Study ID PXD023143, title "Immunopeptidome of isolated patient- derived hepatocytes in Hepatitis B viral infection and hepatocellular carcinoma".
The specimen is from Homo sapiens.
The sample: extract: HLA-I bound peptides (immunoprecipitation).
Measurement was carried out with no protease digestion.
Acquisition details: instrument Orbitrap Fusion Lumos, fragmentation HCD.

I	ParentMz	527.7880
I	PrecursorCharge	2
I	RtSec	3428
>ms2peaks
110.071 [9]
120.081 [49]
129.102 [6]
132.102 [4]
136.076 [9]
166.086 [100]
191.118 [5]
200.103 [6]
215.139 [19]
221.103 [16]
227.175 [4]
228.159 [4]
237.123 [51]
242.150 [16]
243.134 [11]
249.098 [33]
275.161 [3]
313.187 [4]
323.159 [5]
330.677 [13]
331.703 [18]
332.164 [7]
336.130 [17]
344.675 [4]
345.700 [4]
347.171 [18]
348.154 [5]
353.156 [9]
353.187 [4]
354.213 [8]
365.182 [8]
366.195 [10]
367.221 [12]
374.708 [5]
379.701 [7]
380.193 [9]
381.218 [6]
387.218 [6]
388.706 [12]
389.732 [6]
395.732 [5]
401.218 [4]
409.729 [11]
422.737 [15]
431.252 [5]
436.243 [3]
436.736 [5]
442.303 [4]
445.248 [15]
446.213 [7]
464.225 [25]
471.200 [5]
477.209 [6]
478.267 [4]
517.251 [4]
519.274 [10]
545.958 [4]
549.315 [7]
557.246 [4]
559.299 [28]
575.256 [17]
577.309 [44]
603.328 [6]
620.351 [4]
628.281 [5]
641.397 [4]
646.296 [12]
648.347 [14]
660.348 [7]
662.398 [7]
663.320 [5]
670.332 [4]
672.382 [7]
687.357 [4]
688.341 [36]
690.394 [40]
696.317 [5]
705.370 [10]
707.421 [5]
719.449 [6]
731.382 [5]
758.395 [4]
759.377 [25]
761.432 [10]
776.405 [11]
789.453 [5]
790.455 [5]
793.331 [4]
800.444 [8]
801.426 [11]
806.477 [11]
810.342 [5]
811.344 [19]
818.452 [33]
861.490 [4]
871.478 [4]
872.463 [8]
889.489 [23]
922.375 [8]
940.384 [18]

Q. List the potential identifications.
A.
1. (pyro)-QHSKIIQAF - almost certain, 99%

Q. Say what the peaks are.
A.
166.086 → y1+
237.123 → y2+
120.081 → imm(F)
577.309 → b5+
690.394 → b6+
249.098 → b2+
818.452 → b7+
559.299 → b5-H2O+
464.225 → b4+
889.489 → b8+
347.171 → y3-H2O+
336.130 → b3+
221.103 → a2+
242.150 → internal-IQ
445.248 → b8++
801.426 → b7-NH3+
409.729 → b7++
806.477 → y7+
519.274 → precursor-NH3++
110.071 → imm(H)
872.463 → b8-NH3+
800.444 → b7-H2O+
365.182 → y3+
549.315 → a5+
662.398 → a6+
672.382 → b6-H2O+
446.213 → b4-H2O+
719.449 → y6+
200.103 → internal-QA
790.455 → a7+
348.154 → y3-NH3+
789.453 → y7-NH3+
436.736 → b8-NH3++
871.478 → b8-H2O+
401.218 → b7-NH3++
313.187 → internal-IQA
861.490 → a8+
345.700 → b6++
478.267 → y4+
227.175 → internal-II
442.303 → internal-SKII
436.243 → b8-H2O++

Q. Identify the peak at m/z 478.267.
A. The ion y4+ gives the peak at m/z 478.267; it corresponds to the last 4 residues (IQAF), charge 1+.